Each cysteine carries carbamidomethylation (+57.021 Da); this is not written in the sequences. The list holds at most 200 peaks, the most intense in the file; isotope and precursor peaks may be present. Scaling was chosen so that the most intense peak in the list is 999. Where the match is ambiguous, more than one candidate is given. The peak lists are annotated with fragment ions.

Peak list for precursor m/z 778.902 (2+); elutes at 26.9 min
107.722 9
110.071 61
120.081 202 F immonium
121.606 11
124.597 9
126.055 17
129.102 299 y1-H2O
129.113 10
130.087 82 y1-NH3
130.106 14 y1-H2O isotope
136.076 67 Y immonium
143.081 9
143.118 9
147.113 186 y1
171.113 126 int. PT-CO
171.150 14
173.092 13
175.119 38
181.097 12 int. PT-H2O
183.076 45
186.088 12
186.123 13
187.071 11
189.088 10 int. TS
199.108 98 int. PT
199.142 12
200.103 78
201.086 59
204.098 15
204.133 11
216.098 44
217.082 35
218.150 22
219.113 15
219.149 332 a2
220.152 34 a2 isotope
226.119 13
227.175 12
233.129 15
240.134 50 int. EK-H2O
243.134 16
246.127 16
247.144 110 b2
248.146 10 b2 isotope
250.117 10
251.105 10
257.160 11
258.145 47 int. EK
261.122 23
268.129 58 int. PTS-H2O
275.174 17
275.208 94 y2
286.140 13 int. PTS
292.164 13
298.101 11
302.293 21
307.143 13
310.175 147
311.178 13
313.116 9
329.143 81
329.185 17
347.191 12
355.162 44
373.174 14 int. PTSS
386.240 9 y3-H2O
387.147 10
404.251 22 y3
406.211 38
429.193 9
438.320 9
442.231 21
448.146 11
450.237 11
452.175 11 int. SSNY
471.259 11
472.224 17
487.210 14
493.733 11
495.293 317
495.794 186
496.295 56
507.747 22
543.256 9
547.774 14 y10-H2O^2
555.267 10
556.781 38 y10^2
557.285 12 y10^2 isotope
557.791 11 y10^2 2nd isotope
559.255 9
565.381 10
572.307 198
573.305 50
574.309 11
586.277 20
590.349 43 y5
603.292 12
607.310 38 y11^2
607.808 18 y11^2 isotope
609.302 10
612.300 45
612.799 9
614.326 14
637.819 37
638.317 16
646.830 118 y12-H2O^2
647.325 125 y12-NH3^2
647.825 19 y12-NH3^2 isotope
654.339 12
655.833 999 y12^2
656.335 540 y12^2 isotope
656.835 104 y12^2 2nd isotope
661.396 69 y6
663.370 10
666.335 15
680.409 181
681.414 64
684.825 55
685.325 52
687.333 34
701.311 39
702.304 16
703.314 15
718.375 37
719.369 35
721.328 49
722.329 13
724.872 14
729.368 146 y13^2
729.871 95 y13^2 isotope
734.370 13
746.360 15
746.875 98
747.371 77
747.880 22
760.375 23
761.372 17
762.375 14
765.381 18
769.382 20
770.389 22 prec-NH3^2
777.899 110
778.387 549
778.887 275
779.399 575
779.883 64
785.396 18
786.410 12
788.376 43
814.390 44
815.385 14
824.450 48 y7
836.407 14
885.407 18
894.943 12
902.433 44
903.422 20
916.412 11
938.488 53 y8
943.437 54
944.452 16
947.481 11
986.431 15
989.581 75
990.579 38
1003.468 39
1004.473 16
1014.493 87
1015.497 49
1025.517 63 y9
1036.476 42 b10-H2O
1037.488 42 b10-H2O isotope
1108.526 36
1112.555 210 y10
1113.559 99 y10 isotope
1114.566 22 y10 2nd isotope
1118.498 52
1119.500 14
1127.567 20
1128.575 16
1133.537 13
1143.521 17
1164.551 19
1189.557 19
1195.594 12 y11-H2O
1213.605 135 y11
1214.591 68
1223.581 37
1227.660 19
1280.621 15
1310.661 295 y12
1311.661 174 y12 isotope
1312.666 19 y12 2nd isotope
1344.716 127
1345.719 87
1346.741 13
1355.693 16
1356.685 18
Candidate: VFPTSSNYASVEKK
Confidence: 99%
Molecular formula: C70H109N17O23; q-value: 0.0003; Observed mass: 1555.789 Da

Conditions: Digestion protease: trypsin.